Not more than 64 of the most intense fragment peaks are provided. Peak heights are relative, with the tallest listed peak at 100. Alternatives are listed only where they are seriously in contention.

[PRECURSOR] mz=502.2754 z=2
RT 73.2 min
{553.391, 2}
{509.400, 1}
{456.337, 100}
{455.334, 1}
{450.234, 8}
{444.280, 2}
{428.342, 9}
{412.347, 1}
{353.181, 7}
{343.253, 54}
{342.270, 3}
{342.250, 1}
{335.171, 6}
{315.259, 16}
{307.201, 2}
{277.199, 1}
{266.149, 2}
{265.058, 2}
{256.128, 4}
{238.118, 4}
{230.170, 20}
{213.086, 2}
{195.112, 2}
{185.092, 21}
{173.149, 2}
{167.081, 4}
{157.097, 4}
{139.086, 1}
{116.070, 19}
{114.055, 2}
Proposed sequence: (tmt)-LLPPAS(ph)P
Assignment confidence: uncertain, 45%
Competing matches: (tmt)-ILPPAS(ph)P [uncertain, 45%]; (tmt)-LIPPAS(ph)P [outside chance, 10%]
Precursor neutral mass: 1002.536 Da
Peak labels, taking the likeliest candidate: 116.070 y1; 185.092 y2-98; 195.112 int(PP); 230.170 whole tag; 256.128 y3-98; 265.058 y2-18; 266.149 int(PPA); 315.259 a1; 343.253 b1; 353.181 y4-98; 428.342 a2; 450.234 y5-98; 456.337 b2; 553.391 b3

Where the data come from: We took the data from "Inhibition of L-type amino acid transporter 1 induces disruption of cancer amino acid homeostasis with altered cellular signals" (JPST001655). The biological material was derived from Homo sapiens. Experimental condition: material: biliary tract cancer cells; strain: KKU-100; time: 15 min; extract: Fe(III)-IMAC phosphopeptide enrichment. The protease used was trypsin. The spectra were recorded on Q Exactive.